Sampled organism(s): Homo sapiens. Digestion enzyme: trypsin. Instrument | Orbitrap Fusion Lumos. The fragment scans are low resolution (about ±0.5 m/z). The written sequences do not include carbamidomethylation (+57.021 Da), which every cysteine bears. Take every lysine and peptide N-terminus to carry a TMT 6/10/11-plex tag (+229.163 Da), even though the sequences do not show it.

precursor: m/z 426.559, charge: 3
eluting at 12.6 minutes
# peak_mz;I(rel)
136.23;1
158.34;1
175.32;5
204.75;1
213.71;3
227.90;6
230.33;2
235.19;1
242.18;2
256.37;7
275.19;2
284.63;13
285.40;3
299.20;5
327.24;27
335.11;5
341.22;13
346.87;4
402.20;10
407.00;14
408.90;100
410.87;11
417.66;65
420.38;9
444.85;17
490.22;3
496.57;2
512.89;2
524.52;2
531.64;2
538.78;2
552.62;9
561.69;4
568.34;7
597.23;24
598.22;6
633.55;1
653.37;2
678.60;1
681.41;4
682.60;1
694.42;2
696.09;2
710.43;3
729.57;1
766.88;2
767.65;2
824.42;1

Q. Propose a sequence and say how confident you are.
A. SHGGIYVCR, 0.99

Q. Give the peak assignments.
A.
175.32 → y1
335.11 → y2
597.23 → y4
299.20 → y4(2+)
710.43 → y5
227.90 → b2(2+)
256.37 → b3(2+)
568.34 → b4
284.63 → b4(2+)
681.41 → b5
341.22 → b5(2+)
552.62 → b8(2+)
598.22 → y4 13C
682.60 → b5 13C

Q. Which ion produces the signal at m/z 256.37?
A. The m/z 256.37 peak is b3(2+), meaning the first 3 residues (SHG), charge 2+.

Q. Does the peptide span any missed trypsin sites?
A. Zero missed sites.

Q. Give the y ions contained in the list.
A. y1, y2, y4 and y5.